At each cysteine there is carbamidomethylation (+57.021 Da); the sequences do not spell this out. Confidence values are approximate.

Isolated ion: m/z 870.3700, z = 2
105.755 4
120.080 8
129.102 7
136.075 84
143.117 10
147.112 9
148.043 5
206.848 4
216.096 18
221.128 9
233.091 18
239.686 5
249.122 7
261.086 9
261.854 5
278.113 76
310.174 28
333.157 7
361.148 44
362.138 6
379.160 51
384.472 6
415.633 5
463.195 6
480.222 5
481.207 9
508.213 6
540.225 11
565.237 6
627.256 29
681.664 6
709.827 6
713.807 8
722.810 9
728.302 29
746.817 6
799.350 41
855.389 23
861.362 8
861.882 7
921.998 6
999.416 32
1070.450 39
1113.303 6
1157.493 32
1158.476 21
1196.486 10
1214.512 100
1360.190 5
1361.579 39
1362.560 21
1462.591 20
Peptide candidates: {"YNTFGSAEAATSDDYK": "confident"}
Modified residues: none
Precursor mass error: -3.9 ppm
Share of listed intensity explained: 77%
Cleavages seen: 12 of 15
Assignments:
105.755 4 ?
120.080 8 F immonium
129.102 7 y1-18
136.075 84 Y immonium
143.117 10 ?
147.112 9 y1
148.043 5 ?
206.848 4 ?
216.096 18 internal NT
221.128 9 internal TF-28
233.091 18 ?
239.686 5 ?
249.122 7 internal TF
261.086 9 b2-17
261.854 5 ?
278.113 76 b2
310.174 28 y2
333.157 7 ?
361.148 44 b3-18
362.138 6 b3-17
379.160 51 b3
384.472 6 ?
415.633 5 ?
463.195 6 ?
480.222 5 ?
481.207 9 ?
508.213 6 b4-18
540.225 11 y4
565.237 6 b5-18
627.256 29 y5
681.664 6 ?
709.827 6 ?
713.807 8 ?
722.810 9 y14-18^2
728.302 29 y6
746.817 6 ?
799.350 41 y7
855.389 23 ?
861.362 8 precursor-18^2
861.882 7 ?
921.998 6 ?
999.416 32 y9
1070.450 39 y10
1113.303 6 ?
1157.493 32 y11
1158.476 21 ?
1196.486 10 y12-18
1214.512 100 y12
1360.190 5 ?
1361.579 39 y13
1362.560 21 ?
1462.591 20 ?

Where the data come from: The sample analysed here came from Homo sapiens. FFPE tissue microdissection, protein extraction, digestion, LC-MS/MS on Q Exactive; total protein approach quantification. The experiment used HCD for fragmentation.